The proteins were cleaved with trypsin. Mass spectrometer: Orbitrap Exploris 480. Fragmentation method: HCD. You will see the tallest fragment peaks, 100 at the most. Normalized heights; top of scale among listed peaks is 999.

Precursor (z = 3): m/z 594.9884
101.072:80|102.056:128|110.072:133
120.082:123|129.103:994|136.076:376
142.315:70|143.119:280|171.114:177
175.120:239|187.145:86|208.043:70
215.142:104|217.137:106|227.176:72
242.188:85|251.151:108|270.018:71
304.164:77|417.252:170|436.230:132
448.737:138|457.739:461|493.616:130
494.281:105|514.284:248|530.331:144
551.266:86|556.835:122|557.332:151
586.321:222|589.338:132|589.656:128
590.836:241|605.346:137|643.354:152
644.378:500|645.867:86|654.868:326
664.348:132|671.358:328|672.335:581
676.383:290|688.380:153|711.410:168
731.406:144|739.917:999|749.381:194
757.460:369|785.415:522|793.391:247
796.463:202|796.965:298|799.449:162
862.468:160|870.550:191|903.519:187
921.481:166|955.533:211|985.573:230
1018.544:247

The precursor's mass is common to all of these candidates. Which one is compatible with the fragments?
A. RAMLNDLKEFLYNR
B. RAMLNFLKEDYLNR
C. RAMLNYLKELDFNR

Answer: C (RAMLNYLKELDFNR). Matched fragment ions of the b and y series: 2 for A, 2 for B and 9 for C.

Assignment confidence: 0.99
Marked peaks:
  175.12 y1
  436.23 y3
  551.27 y4
  664.35 y5
  793.39 y6
  921.48 y7
  586.32 b5
  749.38 b6
  862.47 b7
  102.06 imm E
  120.08 imm F
  136.08 imm Y